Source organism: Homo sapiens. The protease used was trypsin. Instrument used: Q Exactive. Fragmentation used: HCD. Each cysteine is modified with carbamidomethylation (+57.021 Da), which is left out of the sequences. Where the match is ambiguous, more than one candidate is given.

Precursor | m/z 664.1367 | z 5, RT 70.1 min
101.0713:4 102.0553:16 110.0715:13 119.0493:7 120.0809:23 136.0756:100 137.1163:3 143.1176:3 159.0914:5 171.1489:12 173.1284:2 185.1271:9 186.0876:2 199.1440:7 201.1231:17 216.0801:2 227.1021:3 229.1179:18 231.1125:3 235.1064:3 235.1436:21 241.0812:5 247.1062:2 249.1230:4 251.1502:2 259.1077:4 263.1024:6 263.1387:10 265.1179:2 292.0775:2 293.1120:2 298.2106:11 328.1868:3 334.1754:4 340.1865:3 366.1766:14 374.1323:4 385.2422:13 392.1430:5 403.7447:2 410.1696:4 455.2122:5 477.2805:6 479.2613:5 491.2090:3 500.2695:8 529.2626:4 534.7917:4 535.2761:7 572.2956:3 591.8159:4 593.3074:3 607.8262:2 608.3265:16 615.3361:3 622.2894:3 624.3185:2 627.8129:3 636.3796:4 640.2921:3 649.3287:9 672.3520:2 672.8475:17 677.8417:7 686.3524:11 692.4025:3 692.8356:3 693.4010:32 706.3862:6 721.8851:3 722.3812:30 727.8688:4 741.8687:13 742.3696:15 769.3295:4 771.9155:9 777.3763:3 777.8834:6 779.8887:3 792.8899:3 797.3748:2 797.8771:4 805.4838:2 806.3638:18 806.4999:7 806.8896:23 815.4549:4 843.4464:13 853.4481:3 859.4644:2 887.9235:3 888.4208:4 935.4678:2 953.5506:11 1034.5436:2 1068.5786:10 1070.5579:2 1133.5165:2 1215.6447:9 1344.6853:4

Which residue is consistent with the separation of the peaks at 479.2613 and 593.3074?
Observed 114.0461, residue mass 114.0429, matched to asparagine (N).

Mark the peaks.
185.1271 is y1 +R(+10), 298.2106 is y2 +I, 385.2422 is y3 +S, 500.2695 is y4 +D, 636.3796 is y5 +K(+8), 693.4010 is y6 +G, 403.7447 is y7++ +L, 953.5506 is y8 +F, 477.2805 is y8++, 1068.5786 is y9 +D, 534.7917 is y9++, 1215.6447 is y10 +F, 608.3265 is y10++, 1344.6853 is y11 +E, 672.8475 is y11++, 722.3812 is y12++ +V, 771.9155 is y13++ +V, 853.4481 is y14++ +Y, 229.1179 is b2 +VE, 366.1766 is b3 +H, 479.2613 is b4 +I, 593.3074 is b5 +N, 706.3862 is b6 +L, 843.4464 is b7 +H, 535.2761 is b9++ +PE, 591.8159 is b10++ +L, 649.3287 is b11++ +D, 677.8417 is b12++ +G, 741.8687 is b13++ +Q, 887.9235 is b15++ +EY, 797.8771 is b14-NH3++, 201.1231 is a2, 815.4549 is a7, 171.1489 is int(VV-CO), 186.0876 is int(GQ), 199.1440 is int(VV), 227.1021 is int(PE), 235.1064 is int(FD-CO), 235.1436 is int(YV-CO), 251.1502 is int(HI), 263.1024 is int(FD), 263.1387 is int(YV), 265.1179 is int(EY-CO), 293.1120 is int(EY), 328.1868 is int(VVE), 340.1865 is int(PEL), 374.1323 is int(EFD-H2O), 392.1430 is int(EFD), 410.1696 is int(FDF), 455.2122 is int(PELD), 491.2090 is int(VEFD), 640.2921 is int(PELDGQ), 101.0713 is imm Q, 102.0553 is imm E, 110.0715 is imm H, 120.0809 is imm F, 136.0756 is imm Y, 742.3696 is b13++ 13C, 888.4208 is b15++ 13C

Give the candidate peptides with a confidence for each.
VEHINLHPELDGQEYVVEFDFLGK(+8)DSIR(+10) (firm)